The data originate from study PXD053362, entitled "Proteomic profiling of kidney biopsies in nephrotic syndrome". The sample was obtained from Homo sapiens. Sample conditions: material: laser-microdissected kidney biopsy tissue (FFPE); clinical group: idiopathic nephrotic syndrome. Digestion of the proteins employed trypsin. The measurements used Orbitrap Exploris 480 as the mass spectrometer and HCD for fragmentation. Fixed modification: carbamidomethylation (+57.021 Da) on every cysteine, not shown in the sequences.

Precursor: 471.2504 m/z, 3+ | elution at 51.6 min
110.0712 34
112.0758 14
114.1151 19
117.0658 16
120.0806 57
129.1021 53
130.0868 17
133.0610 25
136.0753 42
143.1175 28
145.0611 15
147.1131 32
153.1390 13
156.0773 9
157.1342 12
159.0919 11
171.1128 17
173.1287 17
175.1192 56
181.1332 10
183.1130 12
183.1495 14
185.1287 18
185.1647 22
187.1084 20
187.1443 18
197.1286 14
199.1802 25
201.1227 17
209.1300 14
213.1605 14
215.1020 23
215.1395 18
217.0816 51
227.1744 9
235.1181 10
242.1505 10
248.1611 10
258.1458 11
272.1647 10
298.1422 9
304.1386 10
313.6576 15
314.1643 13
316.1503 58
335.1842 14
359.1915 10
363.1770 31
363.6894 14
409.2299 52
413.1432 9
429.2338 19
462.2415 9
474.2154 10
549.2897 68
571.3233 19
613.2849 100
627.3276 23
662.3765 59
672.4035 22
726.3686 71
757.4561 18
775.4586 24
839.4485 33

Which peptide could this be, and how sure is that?
SGITDVIIGM(ox)PHR (confidence 99%)

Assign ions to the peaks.
110.07 = imm H, 117.07 = a2, 145.06 = b2, 175.12 = y1, 258.15 = b3, 316.15 = internal TDV, 359.19 = b4, 363.69 = y6(2+), 409.23 = y3, 429.23 = internal ITDV, 474.22 = b5, 549.29 = y5-CH4SO, 613.28 = y5, 662.38 = y6-CH4SO, 726.37 = y6, 775.46 = y7-CH4SO, 839.45 = y7